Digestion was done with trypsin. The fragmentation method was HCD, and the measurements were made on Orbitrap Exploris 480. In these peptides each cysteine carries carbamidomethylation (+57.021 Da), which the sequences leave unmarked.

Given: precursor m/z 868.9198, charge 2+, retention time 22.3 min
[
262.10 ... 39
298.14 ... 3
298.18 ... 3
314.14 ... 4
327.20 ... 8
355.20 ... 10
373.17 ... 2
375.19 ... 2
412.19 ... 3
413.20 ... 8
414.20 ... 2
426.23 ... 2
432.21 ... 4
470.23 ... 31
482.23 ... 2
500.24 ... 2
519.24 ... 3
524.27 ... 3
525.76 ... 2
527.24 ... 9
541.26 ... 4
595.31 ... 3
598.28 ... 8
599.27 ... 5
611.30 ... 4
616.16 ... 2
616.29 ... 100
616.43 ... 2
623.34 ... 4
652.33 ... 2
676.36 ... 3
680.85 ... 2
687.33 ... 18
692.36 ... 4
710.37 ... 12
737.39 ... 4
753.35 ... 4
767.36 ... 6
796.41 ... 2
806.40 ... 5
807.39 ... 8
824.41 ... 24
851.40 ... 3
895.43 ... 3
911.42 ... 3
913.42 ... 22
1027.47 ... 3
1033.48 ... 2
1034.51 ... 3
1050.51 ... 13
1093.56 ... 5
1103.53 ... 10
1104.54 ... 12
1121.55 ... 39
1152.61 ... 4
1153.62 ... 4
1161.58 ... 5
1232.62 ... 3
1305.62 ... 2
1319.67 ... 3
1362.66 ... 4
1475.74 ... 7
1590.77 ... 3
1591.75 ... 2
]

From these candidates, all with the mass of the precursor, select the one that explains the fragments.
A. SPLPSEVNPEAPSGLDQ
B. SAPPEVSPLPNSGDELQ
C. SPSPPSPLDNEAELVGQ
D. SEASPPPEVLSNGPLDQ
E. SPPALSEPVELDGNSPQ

SPLPSEVNPEAPSGLDQ, candidate A. The number of matched b and y ions is 18 for A, 2 for B, 1 for C, 5 for D and 1 for E.

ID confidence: 99%
Annotation:
- y2, 262.10
- internal PEA, 298.14
- b3, 298.18
- internal PSE, 314.14
- internal PSGL, 355.20
- internal SGLD, 373.17
- y3, 375.19
- internal NPEA, 412.19
- internal PSEV, 413.20
- y4-18, 414.20
- y4, 432.21
- internal PSGLD, 470.23
- internal PEAPS, 482.23
- y5, 519.24
- internal PLPSE, 524.27
- internal PSEVN, 527.24
- y6-18, 598.28
- y6-17, 599.27
- b6, 611.30
- y6, 616.29
- internal PLPSEV, 623.34
- y7, 687.33
- b7-18, 692.36
- b7, 710.37
- b8-18, 806.40
- b8-17, 807.39
- b8, 824.41
- y9-18, 895.43
- y9, 913.42
- y10, 1027.47
- b10-17, 1033.48
- b10, 1050.51
- b11-18, 1103.53
- b11-17, 1104.54
- b11, 1121.55
- b13, 1305.62
- b14, 1362.66
- b15, 1475.74
- b16, 1590.77